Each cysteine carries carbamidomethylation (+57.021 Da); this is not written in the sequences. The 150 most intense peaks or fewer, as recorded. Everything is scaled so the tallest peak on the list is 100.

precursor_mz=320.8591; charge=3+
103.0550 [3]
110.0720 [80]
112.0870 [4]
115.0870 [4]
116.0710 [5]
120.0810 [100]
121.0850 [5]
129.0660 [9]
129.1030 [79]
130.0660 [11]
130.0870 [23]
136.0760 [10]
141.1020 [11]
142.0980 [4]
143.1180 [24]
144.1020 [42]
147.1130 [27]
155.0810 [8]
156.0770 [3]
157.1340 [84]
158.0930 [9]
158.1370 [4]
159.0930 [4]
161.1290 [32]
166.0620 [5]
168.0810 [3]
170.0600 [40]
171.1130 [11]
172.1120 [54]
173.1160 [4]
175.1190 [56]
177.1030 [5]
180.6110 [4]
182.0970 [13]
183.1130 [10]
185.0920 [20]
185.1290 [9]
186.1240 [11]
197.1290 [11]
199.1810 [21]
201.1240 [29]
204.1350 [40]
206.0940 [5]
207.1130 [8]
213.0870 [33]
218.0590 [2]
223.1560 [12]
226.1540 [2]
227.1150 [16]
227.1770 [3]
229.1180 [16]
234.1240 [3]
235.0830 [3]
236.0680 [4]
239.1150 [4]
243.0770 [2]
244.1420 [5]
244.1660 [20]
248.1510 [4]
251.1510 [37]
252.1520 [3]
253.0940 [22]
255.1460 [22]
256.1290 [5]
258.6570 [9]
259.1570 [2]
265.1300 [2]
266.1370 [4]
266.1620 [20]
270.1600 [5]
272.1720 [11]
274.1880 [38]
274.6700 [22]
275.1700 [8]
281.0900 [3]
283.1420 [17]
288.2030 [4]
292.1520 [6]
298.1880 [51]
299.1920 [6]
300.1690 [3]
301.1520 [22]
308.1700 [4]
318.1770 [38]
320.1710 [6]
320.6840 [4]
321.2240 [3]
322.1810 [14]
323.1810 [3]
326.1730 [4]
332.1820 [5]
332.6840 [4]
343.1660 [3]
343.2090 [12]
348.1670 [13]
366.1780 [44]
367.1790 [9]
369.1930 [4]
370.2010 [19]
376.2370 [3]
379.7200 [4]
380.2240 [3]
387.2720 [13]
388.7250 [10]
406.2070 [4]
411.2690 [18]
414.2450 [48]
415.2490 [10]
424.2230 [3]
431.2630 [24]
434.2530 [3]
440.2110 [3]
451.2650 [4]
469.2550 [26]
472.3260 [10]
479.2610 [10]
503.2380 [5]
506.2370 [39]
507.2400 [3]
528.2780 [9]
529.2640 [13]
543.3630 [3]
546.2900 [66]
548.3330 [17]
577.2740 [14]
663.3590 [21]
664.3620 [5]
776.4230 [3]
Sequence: no confident match
Neutral mass: 959.555 Da

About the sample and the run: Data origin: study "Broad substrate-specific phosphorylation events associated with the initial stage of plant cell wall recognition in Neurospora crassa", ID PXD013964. Sample from Neurospora crassa. Conditions of this sample: strain: FGSC 2489; genotype: wild type; medium: Vogel's salts, pre-grown on 2% sucrose; treatment: cellobiose; dose: 0.5%; time: 2 minute. Protein cleavage by trypsin. Measured on Q Exactive.